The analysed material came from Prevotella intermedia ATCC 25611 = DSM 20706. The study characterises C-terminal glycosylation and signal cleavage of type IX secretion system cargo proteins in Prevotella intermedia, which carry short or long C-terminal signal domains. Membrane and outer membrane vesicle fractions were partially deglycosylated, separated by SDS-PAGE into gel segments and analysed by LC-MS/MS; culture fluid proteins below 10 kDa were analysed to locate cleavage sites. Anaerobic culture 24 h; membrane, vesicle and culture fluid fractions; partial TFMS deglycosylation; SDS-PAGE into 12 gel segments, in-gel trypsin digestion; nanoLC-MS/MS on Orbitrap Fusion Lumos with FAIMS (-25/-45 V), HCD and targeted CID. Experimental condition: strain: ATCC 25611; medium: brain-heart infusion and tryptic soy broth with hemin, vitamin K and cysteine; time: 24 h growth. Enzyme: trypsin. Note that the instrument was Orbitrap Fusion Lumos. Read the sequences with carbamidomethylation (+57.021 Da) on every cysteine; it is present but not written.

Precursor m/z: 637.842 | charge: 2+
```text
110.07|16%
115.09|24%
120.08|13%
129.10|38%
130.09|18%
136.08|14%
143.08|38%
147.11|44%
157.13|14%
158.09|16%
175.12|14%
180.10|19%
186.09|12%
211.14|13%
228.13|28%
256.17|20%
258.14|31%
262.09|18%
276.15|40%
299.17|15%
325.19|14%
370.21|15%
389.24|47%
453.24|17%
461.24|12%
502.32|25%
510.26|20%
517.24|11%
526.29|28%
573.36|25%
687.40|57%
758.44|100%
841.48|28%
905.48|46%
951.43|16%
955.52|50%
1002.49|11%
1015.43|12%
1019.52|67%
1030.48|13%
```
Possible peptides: {"AALNM[Oxidation]ANALLEK": "99%"}
Modified residues: oxidation on M5
Elemental formula: C54H95N15O18S
Monoisotopic mass: 1273.6700 Da
Cleavages seen: 10 of 11
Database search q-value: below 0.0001
Neutral mass: 1273.669 Da
Ion assignments: 147.11 -> y1; 276.15 -> y2; 389.24 -> y3; 502.32 -> y4; 573.36 -> y5; 687.40 -> y6; 758.44 -> y7; 905.48 -> y8; 453.24 -> y8^2; 1019.52 -> y9; 510.26 -> y9^2; 143.08 -> b2; 256.17 -> b3; 370.21 -> b4; 517.24 -> b5; 129.10 -> y1-H2O; 130.09 -> y1-NH3; 258.14 -> y2-H2O; 841.48 -> y8-CH4SO; 955.52 -> y9-CH4SO; 1002.49 -> y9-NH3; 115.09 -> a2; 158.09 -> AN-CO internal; 186.09 -> AN internal; 228.13 -> LN internal; 262.09 -> NM[Oxidation] internal; 299.17 -> ALN internal